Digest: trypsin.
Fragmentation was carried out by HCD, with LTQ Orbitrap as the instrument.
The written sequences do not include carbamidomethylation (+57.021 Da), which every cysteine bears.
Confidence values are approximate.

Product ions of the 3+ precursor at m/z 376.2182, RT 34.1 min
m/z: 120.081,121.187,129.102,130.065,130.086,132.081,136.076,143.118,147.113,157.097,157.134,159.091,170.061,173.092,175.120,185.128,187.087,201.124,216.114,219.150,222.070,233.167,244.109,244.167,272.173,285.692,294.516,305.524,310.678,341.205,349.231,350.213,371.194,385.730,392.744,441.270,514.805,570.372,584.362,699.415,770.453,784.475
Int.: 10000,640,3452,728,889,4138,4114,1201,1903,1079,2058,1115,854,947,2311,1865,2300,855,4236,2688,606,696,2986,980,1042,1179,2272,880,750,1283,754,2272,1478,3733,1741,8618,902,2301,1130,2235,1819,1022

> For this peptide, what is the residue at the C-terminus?
The residue is arginine (R).

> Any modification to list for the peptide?
None.

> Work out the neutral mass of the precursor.
1125.633 Da, the result of (m/z minus 1.00728) times 3.

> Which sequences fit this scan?
GWIAEGLKPR (confident, 99%)

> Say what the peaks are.
159.091 immonium W | 175.120 y(1) | 216.114 a(2) | 244.109 b(2) | 272.173 y(2) | 285.692 y(5)++ | 341.205 y(6)-H2O++ | 350.213 y(6)++ | 371.194 int IAEG | 385.730 y(7)++ | 570.372 y(5) | 699.415 y(6) | 770.453 y(7)

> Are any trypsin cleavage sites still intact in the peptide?
Count: 0.

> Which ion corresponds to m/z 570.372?
The annotation at m/z 570.372 is y(5), which stands for the last 5 residues (GLKPR), charge 1+.